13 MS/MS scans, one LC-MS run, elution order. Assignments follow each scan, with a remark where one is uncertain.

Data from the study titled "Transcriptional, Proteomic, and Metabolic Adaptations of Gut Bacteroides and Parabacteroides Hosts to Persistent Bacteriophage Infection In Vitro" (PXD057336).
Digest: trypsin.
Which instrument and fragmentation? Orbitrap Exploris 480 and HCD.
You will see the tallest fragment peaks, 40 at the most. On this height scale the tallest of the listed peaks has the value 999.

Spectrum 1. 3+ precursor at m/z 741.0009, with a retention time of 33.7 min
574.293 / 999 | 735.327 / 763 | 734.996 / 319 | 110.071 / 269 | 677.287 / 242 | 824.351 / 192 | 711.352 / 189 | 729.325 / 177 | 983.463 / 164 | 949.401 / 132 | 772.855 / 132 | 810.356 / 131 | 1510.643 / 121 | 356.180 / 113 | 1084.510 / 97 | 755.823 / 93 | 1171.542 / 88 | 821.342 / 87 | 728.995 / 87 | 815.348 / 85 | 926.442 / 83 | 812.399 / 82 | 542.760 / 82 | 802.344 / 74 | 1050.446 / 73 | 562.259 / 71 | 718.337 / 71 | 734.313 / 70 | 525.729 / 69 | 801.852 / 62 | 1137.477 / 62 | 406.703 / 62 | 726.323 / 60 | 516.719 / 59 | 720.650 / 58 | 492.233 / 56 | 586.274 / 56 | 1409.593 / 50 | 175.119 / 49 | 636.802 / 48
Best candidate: REEFN[Deamidated]GSQTSTGNTHPSNTR
Certainty: 99%
Modified residues: deamidation on N5 | Molecular formula: C88H137N31O37 | Residues the ladder does not order: R1-F4, P16-T19
Peak annotations: H immonium (110.071), y1 (175.119), y6^2 (356.180), y7^2 (406.703), y9^2 (492.233), b9-18^2 (516.719), b9^2 (525.729), y10^2 (542.760), b4 (562.259), y5 (574.293), y11^2 (586.274), y12^2 (636.802), b5 (677.287), y6 (711.352), b6 (734.313), parent-18^3 (734.996), parent-17^3 (735.327), b14^2 (755.823), y15^2 (772.855), y7 (812.399), b15-18^2 (815.348), b7 (821.342), b15^2 (824.351), y8 (926.442), b8 (949.401), y9 (983.463), b9 (1050.446), y10 (1084.510), b10 (1137.477), y11 (1171.542), b13 (1409.593), b14 (1510.643)

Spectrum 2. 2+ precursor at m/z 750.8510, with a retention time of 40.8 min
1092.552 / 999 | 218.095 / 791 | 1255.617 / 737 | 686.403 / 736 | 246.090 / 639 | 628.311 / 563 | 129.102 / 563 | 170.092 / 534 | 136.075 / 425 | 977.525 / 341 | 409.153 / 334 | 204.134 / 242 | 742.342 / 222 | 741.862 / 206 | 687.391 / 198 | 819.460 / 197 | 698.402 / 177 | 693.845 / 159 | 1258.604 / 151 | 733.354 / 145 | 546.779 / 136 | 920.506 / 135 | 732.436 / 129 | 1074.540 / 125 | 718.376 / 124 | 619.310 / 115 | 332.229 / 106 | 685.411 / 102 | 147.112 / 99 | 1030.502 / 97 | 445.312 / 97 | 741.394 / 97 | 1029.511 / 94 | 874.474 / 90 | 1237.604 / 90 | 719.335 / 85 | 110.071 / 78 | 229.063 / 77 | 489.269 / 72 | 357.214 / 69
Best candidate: NMYN[Deamidated]GTSGTELKGK
Certainty: 99%
Modified residues: deamidation on N4 | Molecular formula: C62H101N17O24S | Residues the ladder does not order: N1-M2, S7-E10
Peak annotations: y1-18 (129.102), Y immonium (136.075), y1 (147.112), y2 (204.134), a2 (218.095), b2-17 (229.063), b2 (246.090), y3 (332.229), b3 (409.153), y4 (445.312), y10^2 (489.269), y11^2 (546.779), y12-18^2 (619.310), y12^2 (628.311), parent-17^2 (742.342), y8 (819.460), y9 (920.506), y10 (977.525), y11-18 (1074.540), y11 (1092.552), y12-18 (1237.604), y12 (1255.617)

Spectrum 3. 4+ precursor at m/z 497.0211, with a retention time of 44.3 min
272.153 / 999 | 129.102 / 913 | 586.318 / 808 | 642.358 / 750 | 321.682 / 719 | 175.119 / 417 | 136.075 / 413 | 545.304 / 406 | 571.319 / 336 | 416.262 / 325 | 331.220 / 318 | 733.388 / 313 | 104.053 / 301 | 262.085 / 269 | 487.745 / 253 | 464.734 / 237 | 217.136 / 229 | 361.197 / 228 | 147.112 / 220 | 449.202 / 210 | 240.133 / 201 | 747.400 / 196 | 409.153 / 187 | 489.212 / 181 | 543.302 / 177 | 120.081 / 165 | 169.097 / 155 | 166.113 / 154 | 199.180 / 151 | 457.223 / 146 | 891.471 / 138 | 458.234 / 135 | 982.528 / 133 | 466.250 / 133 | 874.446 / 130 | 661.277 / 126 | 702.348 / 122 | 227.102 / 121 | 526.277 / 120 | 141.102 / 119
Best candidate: KQSGGIMTAKPAATPEIQR as its M+1 isotope
Certainty: 99%
Modified residues: none | Molecular formula: C84H146N26O27S | Residues the ladder does not order: K1-G5, M7-A9, P11-T14, I17-Q18
Peak annotations: M immonium (104.053), b2-18^2 (120.081), y1 (175.119), b2-17 (240.133), y5^2 (321.682), y3 (416.262), b5 (458.234), y4 (545.304), b6 (571.319), y5 (642.358), b9 (874.446), y9 (982.528)

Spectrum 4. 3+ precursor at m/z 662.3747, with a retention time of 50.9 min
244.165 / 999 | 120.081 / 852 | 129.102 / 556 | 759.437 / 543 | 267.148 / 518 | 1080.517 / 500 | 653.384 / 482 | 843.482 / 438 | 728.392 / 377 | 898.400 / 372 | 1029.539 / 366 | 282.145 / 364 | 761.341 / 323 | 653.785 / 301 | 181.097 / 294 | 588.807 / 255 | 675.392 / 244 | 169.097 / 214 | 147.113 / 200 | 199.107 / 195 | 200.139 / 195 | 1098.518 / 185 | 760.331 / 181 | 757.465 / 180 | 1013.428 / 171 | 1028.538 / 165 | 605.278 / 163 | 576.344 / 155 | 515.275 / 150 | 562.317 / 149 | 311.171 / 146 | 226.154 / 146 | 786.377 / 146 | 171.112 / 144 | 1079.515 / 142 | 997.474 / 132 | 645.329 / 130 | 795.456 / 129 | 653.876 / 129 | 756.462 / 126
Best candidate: PTTPAPAPTPVVKPAAPSTGK
Certainty: 90%
Modified residues: none | Molecular formula: C90H149N23O27 | Residues the ladder does not order: P1-T2, P4-A5, P6-A7, P8-T9, P10-K13, P14-G20
Peak annotations: y1-18 (129.102), y1 (147.113), a2 (171.112), b2-18 (181.097), b2 (199.107), b3-18 (282.145), y12^2 (576.344), y14^2 (675.392), y8 (728.392), y16^2 (759.437), y18^2 (843.482)

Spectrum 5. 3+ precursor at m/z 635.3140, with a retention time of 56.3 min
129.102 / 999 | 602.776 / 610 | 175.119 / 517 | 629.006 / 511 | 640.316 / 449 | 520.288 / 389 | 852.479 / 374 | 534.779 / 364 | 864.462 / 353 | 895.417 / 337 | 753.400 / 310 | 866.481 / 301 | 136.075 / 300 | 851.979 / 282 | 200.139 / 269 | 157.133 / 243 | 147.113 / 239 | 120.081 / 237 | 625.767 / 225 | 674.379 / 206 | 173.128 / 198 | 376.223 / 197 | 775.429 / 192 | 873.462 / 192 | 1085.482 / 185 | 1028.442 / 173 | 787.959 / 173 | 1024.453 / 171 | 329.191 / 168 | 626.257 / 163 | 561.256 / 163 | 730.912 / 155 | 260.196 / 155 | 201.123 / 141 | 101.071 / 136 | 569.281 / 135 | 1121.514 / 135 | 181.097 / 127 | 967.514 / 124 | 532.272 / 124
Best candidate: ISC[Carbamidomethyl]NYQDGVLIAEQHR as its M+1 isotope
Certainty: 90%
Modified residues: carbamidomethylation on C3 | Molecular formula: C80H127N25O27S | Residues the ladder does not order: C3-V9, E13-H15
Peak annotations: Q immonium (101.071), Y immonium (136.075), a2 (173.128), y1 (175.119), b2 (201.123), y4 (569.281), y5 (640.316), y6 (753.400), y7 (866.481), y15^2 (895.417)

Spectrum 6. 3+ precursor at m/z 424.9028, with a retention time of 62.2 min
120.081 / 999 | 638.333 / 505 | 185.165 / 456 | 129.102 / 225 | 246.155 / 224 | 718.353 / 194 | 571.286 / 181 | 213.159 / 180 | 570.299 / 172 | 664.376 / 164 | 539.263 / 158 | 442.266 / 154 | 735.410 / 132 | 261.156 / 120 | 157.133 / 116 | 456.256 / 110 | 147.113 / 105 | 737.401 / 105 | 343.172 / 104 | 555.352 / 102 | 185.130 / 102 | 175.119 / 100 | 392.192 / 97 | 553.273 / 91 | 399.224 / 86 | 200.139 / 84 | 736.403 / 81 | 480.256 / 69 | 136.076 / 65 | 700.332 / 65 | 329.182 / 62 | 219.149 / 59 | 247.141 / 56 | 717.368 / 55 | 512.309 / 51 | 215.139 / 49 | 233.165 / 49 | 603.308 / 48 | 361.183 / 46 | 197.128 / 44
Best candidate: AKEILFN[Ammonia-loss]IDAR
Certainty: 75%
Peak annotations: F immonium (120.081), y1 (175.119), b2 (200.139), y2 (246.155), b3 (329.182), y3-18 (343.172), y3 (361.183), b4 (442.266), y4-18 (456.256), y5-18 (553.273), b5 (555.352), y5 (571.286), y6 (718.353)

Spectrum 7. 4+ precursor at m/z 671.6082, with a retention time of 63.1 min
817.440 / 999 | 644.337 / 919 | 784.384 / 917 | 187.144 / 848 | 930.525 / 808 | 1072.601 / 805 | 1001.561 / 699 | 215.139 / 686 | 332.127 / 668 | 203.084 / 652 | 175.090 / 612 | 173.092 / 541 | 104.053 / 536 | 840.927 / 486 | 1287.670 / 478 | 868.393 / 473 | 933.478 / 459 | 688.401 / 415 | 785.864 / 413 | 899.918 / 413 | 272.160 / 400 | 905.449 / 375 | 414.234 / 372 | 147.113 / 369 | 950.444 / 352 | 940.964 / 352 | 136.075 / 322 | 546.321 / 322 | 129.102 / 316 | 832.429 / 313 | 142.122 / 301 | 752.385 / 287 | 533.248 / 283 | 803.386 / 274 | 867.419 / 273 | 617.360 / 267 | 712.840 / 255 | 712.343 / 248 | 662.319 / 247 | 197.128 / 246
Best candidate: ITATLHVGEGTLTTPTGVTGTQHYVK as its M+1 isotope
Certainty: 60%
Peak annotations: y1-18 (129.102), Y immonium (136.075), y1 (147.113), a2 (187.144), b2-18 (197.128), b2 (215.139), int GTL (272.160), y12^2 (644.337), y7 (832.429), y8 (933.478), y12 (1287.670)

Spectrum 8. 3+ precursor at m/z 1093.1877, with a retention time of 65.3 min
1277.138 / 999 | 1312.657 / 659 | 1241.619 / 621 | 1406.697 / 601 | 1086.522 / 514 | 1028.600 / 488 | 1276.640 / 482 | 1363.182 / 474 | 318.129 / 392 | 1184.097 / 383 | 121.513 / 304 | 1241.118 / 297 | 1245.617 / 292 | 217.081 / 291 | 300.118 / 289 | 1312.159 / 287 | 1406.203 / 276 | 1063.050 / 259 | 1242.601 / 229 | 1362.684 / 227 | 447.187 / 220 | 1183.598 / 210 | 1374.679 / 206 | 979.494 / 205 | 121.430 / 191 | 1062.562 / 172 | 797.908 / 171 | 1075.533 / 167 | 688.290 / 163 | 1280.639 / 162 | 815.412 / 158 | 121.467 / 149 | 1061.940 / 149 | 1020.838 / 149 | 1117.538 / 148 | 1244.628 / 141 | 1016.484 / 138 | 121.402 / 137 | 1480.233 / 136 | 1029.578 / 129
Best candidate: SETFSTAADN[Deamidated]QSEVTIHVLQGERPM[Oxidation]AAQNK as its M+1 isotope
Certainty: 65%
Competing matches: SETFSTAADNQ[Deamidated]SEVTIHVLQGERPM[Oxidation]AAQNK as its M+1 isotope 20%
Peak annotations (top candidate): b2 (217.081), b3-18 (300.118), b3 (318.129), b4-18 (447.187), b19^2 (1016.484), y28^3 (1020.838), y19^2 (1062.562), y21^2 (1184.097), y22^2 (1241.619), b23-18^2 (1242.601), y11 (1245.617), y23^2 (1277.138), y24^2 (1312.657), y25^2 (1363.182), y26^2 (1406.697), y27^2 (1480.233)

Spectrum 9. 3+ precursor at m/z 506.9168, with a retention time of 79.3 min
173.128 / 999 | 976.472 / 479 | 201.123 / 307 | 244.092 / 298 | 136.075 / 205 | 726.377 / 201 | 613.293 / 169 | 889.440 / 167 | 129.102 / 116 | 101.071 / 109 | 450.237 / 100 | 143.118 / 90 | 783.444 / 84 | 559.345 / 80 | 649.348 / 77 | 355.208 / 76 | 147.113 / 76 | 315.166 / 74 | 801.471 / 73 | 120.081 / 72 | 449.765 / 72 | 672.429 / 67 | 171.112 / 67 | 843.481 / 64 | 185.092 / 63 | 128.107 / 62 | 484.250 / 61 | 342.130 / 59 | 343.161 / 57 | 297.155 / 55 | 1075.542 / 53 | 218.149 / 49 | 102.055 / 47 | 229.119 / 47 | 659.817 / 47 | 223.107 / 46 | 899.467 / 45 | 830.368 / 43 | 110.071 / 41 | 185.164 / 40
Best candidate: TVGDAVSYIEEHAK
Certainty: 99%
Modified residues: none | Molecular formula: C66H103N17O24 | Residues the ladder does not order: T1-V2, G3-A5
Peak annotations: E immonium (102.055), H immonium (110.071), y1-18 (129.102), Y immonium (136.075), int AV-28 (143.118), y1 (147.113), int AV (171.112), a2 (173.128), b2 (201.123), y2 (218.149), int GDA (244.092), int VGDA (343.161), y3 (355.208), y4 (484.250), y5 (613.293), y12^2 (659.817), y6 (726.377), y7 (889.440), y8 (976.472), y9 (1075.542)

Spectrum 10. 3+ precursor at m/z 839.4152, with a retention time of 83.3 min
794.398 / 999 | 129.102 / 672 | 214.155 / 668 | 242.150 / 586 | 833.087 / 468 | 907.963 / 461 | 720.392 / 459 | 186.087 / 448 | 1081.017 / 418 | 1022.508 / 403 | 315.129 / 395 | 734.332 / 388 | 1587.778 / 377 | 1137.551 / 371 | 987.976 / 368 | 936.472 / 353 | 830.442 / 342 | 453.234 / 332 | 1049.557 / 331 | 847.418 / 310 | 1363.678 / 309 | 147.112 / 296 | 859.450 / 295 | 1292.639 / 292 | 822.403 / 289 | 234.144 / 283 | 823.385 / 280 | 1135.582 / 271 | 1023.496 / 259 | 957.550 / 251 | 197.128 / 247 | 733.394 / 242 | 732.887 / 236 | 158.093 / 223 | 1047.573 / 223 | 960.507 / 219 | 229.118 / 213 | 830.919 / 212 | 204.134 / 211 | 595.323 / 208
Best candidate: QLIDAC[Carbamidomethyl]GGLPEDTGKIIGGGPMMGK as its M+1 isotope
Certainty: 90%
Modified residues: carbamidomethylation on C6 | Molecular formula: C106H179N29O35S3 | Residues the ladder does not order: Q1-L2, G7-L9, P10-K15, G18-M23
Peak annotations: y1-18 (129.102), y1 (147.112), y2 (204.134), a2 (214.155), int ID (229.118), b2 (242.150), b4-17 (453.234), y8 (734.332), y16^2 (794.398), parent-18^3 (833.087), y9 (847.418), y19^2 (907.963), y10 (960.507), y20^2 (987.976), y21^2 (1023.496), y22^2 (1081.017), y23^2 (1137.551), y16 (1587.778)

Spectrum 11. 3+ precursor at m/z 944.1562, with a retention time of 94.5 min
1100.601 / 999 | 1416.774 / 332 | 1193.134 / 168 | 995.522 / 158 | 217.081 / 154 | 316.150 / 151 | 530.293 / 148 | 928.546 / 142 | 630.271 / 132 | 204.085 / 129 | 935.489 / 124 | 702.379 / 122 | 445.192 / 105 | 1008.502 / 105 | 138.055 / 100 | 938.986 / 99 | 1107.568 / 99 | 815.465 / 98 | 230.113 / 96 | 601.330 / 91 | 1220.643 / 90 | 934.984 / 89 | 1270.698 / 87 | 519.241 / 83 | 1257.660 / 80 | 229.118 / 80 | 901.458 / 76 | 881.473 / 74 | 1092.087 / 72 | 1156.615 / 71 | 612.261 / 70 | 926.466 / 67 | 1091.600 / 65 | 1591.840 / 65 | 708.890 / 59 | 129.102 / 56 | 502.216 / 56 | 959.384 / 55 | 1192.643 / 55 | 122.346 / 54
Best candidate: TDVEGQPIIDAVADNVTETTRGTVLSK as its M+1 isotope
Certainty: 90%
Modified residues: none | Molecular formula: C119H201N33O46 | Residues the ladder does not order: T1-D2, P7-I8, A11-V12, A13-V16, E18-K27
Peak annotations: y1-18 (129.102), b2 (217.081), int VE (229.118), b3 (316.150), b4 (445.192), b5 (502.216), b6-18 (612.261), b6 (630.271), y17^2 (881.473), b9-18 (935.489), y18^2 (938.986), y19^2 (995.522), y10 (1091.600), y21-17^2 (1092.087), y21^2 (1100.601), y11 (1192.643), y23^2 (1193.134), y24^2 (1257.660), y15 (1591.840)

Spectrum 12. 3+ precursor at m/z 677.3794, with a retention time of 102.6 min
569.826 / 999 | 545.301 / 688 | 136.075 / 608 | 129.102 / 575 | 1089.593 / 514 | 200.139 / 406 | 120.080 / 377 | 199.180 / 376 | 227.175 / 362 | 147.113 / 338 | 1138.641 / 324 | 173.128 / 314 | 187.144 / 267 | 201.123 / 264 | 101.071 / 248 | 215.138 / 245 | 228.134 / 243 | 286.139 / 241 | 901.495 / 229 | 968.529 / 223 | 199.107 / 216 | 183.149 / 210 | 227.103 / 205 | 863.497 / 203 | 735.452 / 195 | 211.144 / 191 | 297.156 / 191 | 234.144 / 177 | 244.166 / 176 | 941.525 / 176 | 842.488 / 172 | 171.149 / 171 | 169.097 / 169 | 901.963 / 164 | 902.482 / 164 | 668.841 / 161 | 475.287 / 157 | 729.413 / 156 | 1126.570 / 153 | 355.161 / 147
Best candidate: VVKDLN[Deamidated]GLTPEQFLAAVSK
Certainty: 75%
Peak annotations: Q immonium (101.071), F immonium (120.080), y1-18 (129.102), y1 (147.113), a2 (171.149), y2 (234.144), int LN[Deamidated]G (286.139), int PEQ (355.161), y5 (475.287), y10^2 (545.301), y8 (863.497), b9 (941.525), y10 (1089.593)

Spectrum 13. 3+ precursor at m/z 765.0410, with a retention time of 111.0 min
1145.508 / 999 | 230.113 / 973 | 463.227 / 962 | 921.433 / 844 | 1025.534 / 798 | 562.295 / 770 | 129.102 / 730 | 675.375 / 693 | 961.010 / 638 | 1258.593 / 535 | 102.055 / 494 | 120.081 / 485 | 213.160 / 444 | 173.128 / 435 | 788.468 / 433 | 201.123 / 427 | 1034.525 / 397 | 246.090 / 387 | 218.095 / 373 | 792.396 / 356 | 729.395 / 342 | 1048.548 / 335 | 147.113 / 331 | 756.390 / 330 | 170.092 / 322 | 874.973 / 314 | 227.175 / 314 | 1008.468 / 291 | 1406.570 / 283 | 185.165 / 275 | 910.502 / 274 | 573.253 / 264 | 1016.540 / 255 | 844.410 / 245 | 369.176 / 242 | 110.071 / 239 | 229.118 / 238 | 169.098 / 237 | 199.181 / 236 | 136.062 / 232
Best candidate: SREGTVVDADDLIEEMVNTAK as its M+1 isotope
Certainty: 90%
Modified residues: none | Molecular formula: C94H158N26O38S | Residues the ladder does not order: S1-V7, A9-D11, E15-A20
Peak annotations: E immonium (102.055), y1-18 (129.102), y1 (147.113), y2-17 (201.123), b11^2 (573.253), b7 (729.395), y7 (792.396), b8 (844.410), y8 (921.433), y9 (1034.525), b11 (1145.508), b12 (1258.593)